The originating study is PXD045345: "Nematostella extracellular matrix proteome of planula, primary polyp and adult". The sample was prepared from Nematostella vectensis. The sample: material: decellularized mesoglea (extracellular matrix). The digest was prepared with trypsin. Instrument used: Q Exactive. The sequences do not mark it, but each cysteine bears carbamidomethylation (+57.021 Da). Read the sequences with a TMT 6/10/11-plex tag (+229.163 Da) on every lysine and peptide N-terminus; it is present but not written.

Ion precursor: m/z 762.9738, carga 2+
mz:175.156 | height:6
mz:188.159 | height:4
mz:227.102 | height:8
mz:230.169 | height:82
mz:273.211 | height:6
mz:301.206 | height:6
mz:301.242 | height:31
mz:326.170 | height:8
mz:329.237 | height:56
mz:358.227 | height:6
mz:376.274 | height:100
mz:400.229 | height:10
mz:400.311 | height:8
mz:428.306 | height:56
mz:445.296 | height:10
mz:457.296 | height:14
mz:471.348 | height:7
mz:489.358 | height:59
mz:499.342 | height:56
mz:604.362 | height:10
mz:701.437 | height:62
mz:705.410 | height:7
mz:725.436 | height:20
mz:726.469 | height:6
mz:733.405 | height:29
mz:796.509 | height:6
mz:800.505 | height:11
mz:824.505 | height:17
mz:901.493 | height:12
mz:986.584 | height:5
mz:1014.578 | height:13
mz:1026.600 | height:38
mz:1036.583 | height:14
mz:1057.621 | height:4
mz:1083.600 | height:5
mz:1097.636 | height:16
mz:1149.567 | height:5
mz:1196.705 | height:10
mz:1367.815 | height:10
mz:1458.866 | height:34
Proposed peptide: VVAPEVPDIK, probability 99%
Mods: only the fixed ones; Molecular formula: C65[13C]8H123N13[15N]2O19; Mass error: +0.1 ppm; Share of listed intensity explained: 77%; Bond coverage: 7 of 9; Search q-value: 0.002; Protein match: Small ribosomal subunit protein uS7 domain-containing protein (NEMVEDRAFT_v1g160743, A7RMZ3); Location: 14-23; Species: Nematostella vectensis; Observed mass: 1523.933 Da; Peptide ends: one end was not made by the enzyme; Order not fixed by the main ion series: P4-E5, P7-D8
Ion assignments: 227.102 internal PE; 230.169 intact tag; 301.242 a1; 326.170 internal PEV; 329.237 b1; 376.274 y1; 400.311 a2; 428.306 b2; 471.348 a3; 489.358 y2; 499.342 b3; 701.437 y4; 725.436 b5; 796.509 a6; 800.505 y5; 824.505 b6; 1026.600 y7; 1036.583 b8; 1097.636 y8; 1196.705 y9